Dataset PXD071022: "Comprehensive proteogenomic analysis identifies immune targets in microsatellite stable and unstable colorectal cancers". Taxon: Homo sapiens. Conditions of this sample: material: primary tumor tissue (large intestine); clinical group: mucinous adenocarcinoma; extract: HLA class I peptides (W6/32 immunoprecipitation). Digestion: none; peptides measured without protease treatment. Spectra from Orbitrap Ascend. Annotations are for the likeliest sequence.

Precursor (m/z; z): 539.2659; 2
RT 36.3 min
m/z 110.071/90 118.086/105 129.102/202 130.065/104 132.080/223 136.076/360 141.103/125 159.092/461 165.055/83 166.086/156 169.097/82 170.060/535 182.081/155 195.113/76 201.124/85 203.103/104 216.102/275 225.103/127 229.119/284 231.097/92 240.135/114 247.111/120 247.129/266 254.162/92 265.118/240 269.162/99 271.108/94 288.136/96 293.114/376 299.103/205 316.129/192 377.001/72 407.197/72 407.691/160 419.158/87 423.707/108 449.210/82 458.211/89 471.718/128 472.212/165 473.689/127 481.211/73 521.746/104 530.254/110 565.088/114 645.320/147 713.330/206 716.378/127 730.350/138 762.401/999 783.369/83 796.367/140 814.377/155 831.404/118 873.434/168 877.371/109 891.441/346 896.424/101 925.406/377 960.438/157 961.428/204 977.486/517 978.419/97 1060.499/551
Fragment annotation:
- 762.401: y7
- 159.092: imm W
- 891.441: y8
- 229.119: y2-18
- 247.129: y2
- 713.330: b6-17
- 316.129: b2
- 873.434: y8-18
- 472.212: b8-17^2+
- 407.691: b7-17^2+
- 960.438: b8
- 814.377: b7-17
- 730.350: b6
- 471.718: b8-18^2+
- 831.404: b7
- 530.254: parent-18^2+
- 118.086: y1
- 288.136: a2
- 407.197: b7-18^2+
Interpretation: WESKAQTEV - 0.99
Mods: none
Elemental formula: C47H72N12O17
Explained intensity: 37%
Bonds covered: 5 of 8
Protein match: Golgin subfamily B member 1 (GOLGB1, Q14789)
Position in protein: 2264-2272
Precursor neutral mass: 1076.517 Da
Order not shown by the fragments: S3-Q6